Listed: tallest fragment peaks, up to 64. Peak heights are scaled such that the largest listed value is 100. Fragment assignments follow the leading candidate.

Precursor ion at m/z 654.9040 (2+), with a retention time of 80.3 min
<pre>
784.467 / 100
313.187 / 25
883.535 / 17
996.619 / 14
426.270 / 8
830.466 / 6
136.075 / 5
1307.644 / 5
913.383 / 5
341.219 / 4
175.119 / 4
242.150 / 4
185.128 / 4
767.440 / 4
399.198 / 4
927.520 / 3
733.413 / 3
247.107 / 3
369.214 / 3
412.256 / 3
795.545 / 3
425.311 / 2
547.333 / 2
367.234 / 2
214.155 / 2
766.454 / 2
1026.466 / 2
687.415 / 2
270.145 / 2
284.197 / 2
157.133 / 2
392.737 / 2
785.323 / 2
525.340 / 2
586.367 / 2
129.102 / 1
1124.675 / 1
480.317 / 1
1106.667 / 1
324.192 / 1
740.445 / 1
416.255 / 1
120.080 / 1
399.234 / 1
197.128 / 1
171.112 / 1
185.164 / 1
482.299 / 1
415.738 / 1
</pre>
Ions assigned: 175.119 [y1 +R], 586.367 [y5], 687.415 [y6 +T], 784.467 [y7 +P], 392.737 [y7(2+)], 883.535 [y8 +V], 996.619 [y9 +L], 1124.675 [y10 +Q], 185.128 [b2 +LA], 313.187 [b3 +Q], 426.270 [b4 +L], 525.340 [b5 +V], 399.234 [y3-NH3], 766.454 [y7-H2O], 767.440 [y7-NH3], 1106.667 [y10-H2O], 157.133 [a2], 197.128 [internal VP], 214.155 [internal QL-CO], 242.150 [internal QL], 270.145 [internal PTA], 341.219 [internal QLV], 369.214 [internal VPTA], 412.256 [internal AQLV], 482.299 [internal PTAVL]
Suggested sequence: LAQLVPTAVLQR
Reliability: 99%
Formula: C59H105N17O16; Calculated mass: 1307.7925 Da; Precursor mass error: +0.7 ppm; Bonds covered: 7 of 11; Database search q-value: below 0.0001; Measured neutral mass: 1307.793 Da
Probable second peptide in the scan: GLLLGAYTGC[+57.0215]ER, charge 2, m/z 655.33; its peaks: 171.112 [b2], 284.197 [b3], 785.323 [y6], 913.383 [y8], 1026.466 [y9]

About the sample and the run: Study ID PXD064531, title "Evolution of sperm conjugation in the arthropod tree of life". The peptides result from digestion with trypsin. MS instrument: Orbitrap Fusion Lumos.